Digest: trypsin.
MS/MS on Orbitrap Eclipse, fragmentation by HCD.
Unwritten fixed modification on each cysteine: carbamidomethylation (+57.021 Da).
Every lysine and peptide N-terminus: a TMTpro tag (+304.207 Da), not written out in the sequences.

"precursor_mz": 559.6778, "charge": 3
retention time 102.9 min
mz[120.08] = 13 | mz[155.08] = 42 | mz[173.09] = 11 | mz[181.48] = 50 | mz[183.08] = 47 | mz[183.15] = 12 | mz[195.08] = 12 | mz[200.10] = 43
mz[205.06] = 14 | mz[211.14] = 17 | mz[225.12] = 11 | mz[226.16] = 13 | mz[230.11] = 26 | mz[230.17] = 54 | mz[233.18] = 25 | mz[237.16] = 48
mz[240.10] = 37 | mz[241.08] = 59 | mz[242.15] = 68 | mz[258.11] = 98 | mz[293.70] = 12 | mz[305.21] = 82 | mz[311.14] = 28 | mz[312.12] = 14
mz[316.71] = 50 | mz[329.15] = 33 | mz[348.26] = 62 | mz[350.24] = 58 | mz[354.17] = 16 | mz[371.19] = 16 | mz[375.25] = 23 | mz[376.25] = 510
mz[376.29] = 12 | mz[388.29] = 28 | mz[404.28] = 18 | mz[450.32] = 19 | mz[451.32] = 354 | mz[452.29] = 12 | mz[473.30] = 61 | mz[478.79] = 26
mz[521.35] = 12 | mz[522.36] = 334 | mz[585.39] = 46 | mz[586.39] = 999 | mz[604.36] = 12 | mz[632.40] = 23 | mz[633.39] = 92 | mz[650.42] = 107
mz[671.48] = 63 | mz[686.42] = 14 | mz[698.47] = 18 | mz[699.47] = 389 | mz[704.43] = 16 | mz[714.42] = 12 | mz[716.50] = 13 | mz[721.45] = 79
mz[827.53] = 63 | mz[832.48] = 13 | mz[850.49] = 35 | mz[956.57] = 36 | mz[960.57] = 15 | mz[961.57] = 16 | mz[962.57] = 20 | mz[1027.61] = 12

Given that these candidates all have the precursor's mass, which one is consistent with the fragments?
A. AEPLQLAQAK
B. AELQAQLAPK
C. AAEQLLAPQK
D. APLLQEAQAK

APLLQEAQAK, option D.

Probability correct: 99%
Marked peaks:
ion	m/z
y1+	451.32
y1++	226.16
y2+	522.36
y3+	650.42
y4+	721.45
y5+	850.49
b1+	376.25
b2+	473.30
b3+	586.39
b4+	699.47
b5+	827.53
b6+	956.57
b7+	1027.61
y3-H2O+	632.40
y3-NH3+	633.39
y4-NH3+	704.43
y5-H2O+	832.48
a1+	348.26
a4+	671.48
int(PL-CO)	183.15
int(AQ)	200.10
int(PL)	211.14
int(QE-CO)	230.11
int(QE-H2O)	240.10
int(LQ)	242.15
int(QE)	258.11
int(QEA-H2O)	311.14
int(QEA)	329.15
int(LQE)	371.19
int(PLLQ)	452.29
cleaved tag	305.21